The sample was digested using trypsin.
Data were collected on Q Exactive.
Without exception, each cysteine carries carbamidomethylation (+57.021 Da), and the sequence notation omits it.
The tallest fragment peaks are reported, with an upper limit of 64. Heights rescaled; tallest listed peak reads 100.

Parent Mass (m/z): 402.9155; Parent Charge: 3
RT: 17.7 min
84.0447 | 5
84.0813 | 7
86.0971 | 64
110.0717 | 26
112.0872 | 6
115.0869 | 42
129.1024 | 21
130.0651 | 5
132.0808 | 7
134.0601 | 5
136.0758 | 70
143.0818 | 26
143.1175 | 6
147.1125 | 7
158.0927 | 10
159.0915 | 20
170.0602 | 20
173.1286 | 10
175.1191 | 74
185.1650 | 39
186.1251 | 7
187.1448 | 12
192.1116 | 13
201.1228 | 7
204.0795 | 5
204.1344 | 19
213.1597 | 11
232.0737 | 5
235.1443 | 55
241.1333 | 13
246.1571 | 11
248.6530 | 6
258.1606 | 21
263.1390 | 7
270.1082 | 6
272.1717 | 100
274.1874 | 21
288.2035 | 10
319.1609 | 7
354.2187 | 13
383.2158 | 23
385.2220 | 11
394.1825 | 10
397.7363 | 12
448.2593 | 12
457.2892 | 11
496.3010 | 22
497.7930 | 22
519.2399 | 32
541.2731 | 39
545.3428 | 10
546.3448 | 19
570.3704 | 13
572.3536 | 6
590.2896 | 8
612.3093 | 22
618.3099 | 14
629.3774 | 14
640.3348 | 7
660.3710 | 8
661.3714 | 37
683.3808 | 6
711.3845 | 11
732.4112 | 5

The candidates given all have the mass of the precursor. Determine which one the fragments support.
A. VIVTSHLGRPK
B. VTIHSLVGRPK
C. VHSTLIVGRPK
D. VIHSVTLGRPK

Candidate A, VIVTSHLGRPK. Counting the matched b and y ions gives 8 for A, 3 for B, 2 for C and 5 for D.

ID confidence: very high
Peak annotations:
147.1125 → y1 +K
457.2892 → y4 +GRP
570.3704 → y5 +L
354.2187 → y6++ +H
397.7363 → y7++ +S
448.2593 → y8++ +T
497.7930 → y9++ +V
213.1597 → b2 +VI
129.1024 → y1-H2O
185.1650 → a2
84.0813 → immonium K-NH3
86.0971 → immonium L/I
110.0717 → immonium H
112.0872 → immonium R-NH3
Further peaks fit a co-eluting peptide: RPSAEAVLHAR (3+), giving y1 175.1191, y2 246.1571, y3 383.2158, y4 496.3010, b5 541.2731, b6 612.3093